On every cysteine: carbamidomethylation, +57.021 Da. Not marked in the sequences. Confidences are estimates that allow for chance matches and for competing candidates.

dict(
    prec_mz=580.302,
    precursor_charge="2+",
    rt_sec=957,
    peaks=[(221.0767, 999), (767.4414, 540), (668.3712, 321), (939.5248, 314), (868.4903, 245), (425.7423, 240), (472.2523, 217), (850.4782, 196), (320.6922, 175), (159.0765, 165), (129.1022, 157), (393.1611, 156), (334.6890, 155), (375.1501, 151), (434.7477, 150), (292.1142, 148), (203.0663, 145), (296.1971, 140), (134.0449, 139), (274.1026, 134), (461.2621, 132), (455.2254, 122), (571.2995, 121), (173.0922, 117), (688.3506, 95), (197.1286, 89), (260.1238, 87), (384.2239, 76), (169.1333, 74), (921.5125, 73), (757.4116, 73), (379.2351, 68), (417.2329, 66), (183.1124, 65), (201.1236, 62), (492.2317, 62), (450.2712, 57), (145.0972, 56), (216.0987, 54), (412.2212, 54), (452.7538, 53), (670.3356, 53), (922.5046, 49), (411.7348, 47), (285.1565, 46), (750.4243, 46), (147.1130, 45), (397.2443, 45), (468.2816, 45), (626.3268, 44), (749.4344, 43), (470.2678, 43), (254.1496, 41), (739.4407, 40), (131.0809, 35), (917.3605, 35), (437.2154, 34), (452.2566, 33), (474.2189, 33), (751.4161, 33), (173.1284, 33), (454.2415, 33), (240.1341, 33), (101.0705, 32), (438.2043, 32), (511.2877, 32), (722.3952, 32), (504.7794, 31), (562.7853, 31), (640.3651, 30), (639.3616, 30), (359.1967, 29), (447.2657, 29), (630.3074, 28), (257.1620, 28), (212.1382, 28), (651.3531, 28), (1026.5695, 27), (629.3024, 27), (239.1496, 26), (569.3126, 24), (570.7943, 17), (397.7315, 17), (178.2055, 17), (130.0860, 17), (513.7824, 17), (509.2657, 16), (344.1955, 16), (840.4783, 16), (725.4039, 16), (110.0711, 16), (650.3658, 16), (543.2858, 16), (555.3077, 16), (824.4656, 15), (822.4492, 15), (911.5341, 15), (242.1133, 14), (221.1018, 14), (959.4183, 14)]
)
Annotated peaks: y2 = 221.0767, b7 = 767.4414, b6 = 668.3712, b9 = 939.5248, b8 = 868.4903, b8-H2O^2 = 425.7423, b4 = 472.2523, b8-H2O = 850.4782, int. AS = 159.0765, y4 = 393.1611, b6^2 = 334.6890, y4-H2O = 375.1501, b8^2 = 434.7477, y3 = 292.1142, y2-H2O = 203.0663, int. PVV = 296.1971, y1 = 134.0449, y3-H2O = 274.1026, b9-H2O^2 = 461.2621, b4-NH3 = 455.2254, p-H2O^2 = 571.2995, int. TA = 173.0922, y7 = 688.3506, int. PV = 197.1286, int. TAS = 260.1238, b7^2 = 384.2239, int. PV-CO = 169.1333, b9-H2O = 921.5125, int. VT-H2O = 183.1124, int. VT = 201.1236, y5 = 492.2317, int. TA-CO = 145.0972, int. QS = 216.0987, int. SQPV = 412.2212, y7-H2O = 670.3356, b9-NH3 = 922.5046, b5^2 = 285.1565, b7-NH3 = 750.4243, int. PVVT = 397.2443, int. PVVTA = 468.2816, b7-H2O = 749.4344, b9^2 = 470.2678, a7 = 739.4407, int. AS-CO = 131.0809, y5-H2O = 474.2189, b7-NH3 isotope = 751.4161, int. VT-CO = 173.1284, b4-H2O = 454.2415, b2-NH3 = 240.1341, immonium Q = 101.0705, b10-H2O^2 = 504.7794, int. VTAS = 359.1967, b2 = 257.1620, b6-NH3 = 651.3531, b10 = 1026.5695, b2-H2O = 239.1496, b10^2 = 513.7824, b3 = 344.1955, b6-H2O = 650.3658, int. PVVTAS = 555.3077, a9 = 911.5341, int. TAS-H2O = 242.1133
Sequence: KQSQPVVTASD (99%)
Explained intensity: 82%
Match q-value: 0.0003
Cleavage: one end was not made by the enzyme

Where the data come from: Sample details: run type: standard; material: synthetic tryptic peptide pool. Instrument: Orbitrap Fusion ETD, HCD. Sample: chemically synthesised peptides.